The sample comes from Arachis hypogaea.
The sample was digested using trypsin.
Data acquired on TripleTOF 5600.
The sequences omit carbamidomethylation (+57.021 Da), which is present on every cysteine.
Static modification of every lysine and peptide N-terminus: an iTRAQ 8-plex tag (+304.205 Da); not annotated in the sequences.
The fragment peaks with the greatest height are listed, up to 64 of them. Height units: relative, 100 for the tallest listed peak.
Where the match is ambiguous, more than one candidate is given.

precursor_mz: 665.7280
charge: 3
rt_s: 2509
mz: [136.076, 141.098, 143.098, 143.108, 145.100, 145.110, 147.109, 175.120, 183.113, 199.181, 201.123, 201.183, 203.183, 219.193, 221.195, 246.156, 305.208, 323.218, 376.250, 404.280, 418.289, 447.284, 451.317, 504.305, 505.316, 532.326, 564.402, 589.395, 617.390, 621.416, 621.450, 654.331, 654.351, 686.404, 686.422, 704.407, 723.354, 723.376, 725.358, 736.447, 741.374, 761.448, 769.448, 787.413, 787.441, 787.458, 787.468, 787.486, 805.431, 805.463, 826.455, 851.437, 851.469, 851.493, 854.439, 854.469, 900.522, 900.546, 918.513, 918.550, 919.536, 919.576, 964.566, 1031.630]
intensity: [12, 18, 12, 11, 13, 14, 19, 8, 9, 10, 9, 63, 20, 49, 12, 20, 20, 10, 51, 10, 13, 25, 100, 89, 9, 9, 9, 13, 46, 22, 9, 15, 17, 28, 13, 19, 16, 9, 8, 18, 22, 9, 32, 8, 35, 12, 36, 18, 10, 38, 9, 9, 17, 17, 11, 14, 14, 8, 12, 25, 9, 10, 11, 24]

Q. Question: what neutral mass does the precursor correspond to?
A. With 1.00728 as the proton mass, (m/z − 1.00728) × 3 = 1994.162 Da.

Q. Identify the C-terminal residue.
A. K, that is, lysine.

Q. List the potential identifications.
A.
- AAGISTLLIDDGLK 99%

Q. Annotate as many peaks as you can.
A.
m/z 451.32: y(1)
m/z 564.40: y(2)
m/z 621.42: y(3)
m/z 736.45: y(4)
m/z 851.47: y(5)
m/z 964.57: y(6)
m/z 376.25: b(1)
m/z 447.28: b(2)
m/z 504.31: b(3)
m/z 617.39: b(4)
m/z 704.41: b(5)
m/z 805.46: b(6)
m/z 918.55: b(7)
m/z 1031.63: b(8)
m/z 686.42: b(5)-18
m/z 787.46: b(6)-18
m/z 900.55: b(7)-18
m/z 589.40: a(4)
m/z 305.21: intact tag